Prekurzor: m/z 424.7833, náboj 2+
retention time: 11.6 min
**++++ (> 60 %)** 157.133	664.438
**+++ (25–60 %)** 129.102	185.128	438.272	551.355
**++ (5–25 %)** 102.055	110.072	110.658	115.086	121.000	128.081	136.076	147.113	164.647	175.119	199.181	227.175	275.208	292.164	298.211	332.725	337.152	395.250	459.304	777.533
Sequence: AILLYKK
Confidence: 99%
Other candidates: n/a
Mods: none
Formula: C42H73N9O9
Theoretical neutral mass: 847.5531 Da
Precursor mass error: -1.3 ppm
Cleavages seen: 6 of 6
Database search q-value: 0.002
Organism: Eubacterium maltosivorans
Residues whose order the peaks leave open: none
What each peak is: {"129.102": "y(1)-H2O", "136.076": "immonium Y", "147.113": "y(1)", "157.133": "a(2)", "185.128": "b(2)", "199.181": "int. IL-CO", "227.175": "int. IL", "275.208": "y(2)", "292.164": "int. YK", "298.211": "b(3)", "332.725": "y(5) 2+", "438.272": "y(3)", "551.355": "y(4)", "664.438": "y(5)", "777.533": "y(6)"}

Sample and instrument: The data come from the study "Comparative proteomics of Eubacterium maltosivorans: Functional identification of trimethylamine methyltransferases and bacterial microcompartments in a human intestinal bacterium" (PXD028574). Species sampled: Eubacterium maltosivorans. The sample: material: cells; medium: basal medium with 2.5 g/L peptone and 2.5 g/L yeast extract; time: late exponential phase. Proteins were subjected to digestion with trypsin. Instrument: Orbitrap Exploris 480, HCD.